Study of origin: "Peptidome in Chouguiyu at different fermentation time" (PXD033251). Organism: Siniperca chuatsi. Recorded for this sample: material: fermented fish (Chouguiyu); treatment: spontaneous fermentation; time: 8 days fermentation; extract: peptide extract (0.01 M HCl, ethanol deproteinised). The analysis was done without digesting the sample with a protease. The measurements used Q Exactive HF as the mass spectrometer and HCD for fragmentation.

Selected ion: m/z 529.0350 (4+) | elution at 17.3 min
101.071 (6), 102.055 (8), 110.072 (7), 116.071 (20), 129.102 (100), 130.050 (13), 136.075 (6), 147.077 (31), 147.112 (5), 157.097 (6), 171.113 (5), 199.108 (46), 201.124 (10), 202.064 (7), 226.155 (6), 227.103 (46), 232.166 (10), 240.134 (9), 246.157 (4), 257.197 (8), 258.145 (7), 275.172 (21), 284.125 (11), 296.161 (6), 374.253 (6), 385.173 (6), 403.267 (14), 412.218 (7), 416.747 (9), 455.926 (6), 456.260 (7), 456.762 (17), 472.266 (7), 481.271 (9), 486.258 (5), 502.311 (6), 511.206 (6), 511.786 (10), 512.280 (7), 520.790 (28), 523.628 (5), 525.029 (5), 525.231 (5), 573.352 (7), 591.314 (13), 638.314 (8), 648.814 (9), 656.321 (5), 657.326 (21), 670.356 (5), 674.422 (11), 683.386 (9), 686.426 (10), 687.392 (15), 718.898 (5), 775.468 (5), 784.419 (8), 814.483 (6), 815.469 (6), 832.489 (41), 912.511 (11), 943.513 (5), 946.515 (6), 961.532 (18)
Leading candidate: KNDETVRQLNDINAQKAR - 0.90
PTMs: none | Elemental formula: C86H149N31O31 | Mass error: +3.5 ppm | Explained intensity: 10% | Cleavages seen: 6 of 17 | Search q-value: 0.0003 | Neutral mass: 2112.111 Da
What each peak is: 246.157 = y2 | 374.253 = y3 | 502.311 = y4 | 573.352 = y5 | 687.392 = y6 | 657.326 = b11^2 | 648.814 = b11-17^2 | 101.071 = Imm-Q | 102.055 = Imm-E